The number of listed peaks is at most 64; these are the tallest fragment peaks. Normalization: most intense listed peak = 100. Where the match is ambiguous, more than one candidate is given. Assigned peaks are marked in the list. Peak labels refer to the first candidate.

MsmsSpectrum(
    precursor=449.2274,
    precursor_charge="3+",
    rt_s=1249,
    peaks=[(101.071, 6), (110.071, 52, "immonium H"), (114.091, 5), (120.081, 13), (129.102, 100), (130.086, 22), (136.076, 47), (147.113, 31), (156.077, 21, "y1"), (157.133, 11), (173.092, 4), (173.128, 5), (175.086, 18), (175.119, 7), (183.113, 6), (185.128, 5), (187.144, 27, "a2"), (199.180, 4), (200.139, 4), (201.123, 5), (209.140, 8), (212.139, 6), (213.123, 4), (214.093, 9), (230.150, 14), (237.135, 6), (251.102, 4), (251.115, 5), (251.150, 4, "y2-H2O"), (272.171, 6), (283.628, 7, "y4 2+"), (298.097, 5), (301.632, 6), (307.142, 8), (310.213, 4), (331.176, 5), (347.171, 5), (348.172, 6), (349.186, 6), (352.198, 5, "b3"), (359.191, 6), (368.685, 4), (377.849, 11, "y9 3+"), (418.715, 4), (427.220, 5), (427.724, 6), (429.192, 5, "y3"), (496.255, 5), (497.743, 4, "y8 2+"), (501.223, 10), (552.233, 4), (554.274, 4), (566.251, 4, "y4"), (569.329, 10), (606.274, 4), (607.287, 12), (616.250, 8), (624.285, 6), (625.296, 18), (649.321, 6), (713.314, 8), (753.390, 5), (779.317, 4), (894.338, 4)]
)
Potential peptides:
1. TLHVESLHC(+57.02)LH - 45%

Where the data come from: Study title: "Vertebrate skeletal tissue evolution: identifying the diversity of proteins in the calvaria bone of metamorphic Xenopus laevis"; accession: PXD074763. The sample derives from Xenopus laevis. The proteins had been digested by trypsin. The peptide ions were fragmented by HCD; the mass spectrometer was Q Exactive HF-X.